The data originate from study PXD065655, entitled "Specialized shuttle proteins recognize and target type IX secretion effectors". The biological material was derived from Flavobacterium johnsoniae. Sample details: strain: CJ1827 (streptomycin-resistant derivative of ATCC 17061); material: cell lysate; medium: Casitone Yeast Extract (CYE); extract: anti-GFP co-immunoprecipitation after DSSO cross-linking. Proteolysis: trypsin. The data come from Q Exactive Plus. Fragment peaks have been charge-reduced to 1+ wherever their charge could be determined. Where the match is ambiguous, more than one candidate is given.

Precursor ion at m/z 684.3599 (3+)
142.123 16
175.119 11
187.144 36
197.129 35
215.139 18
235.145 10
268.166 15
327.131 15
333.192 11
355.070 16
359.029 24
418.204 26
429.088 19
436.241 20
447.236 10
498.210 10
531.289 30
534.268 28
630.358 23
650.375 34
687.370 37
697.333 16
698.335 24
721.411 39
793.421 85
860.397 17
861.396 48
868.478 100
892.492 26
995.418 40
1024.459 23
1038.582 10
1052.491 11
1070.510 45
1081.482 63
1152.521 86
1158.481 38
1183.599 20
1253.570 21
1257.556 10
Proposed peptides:
1) KTVAATDPNDGIFATISTTK [90%]
Calculated monoisotopic mass: 2050.0582 Da
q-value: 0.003
Precursor neutral mass: 2050.058 Da
Cleavage: one end was not made by the enzyme
Stretches of unproven order: K1-D7, P8-D10, T15-I16, S17-K20
Fragment matches:
327.13	int DPN
436.24	y4
650.38	y6
687.37	b7
721.41	y7
868.48	y8
1038.58	y10
1052.49	b11-H2O
1070.51	b11
1183.60	b12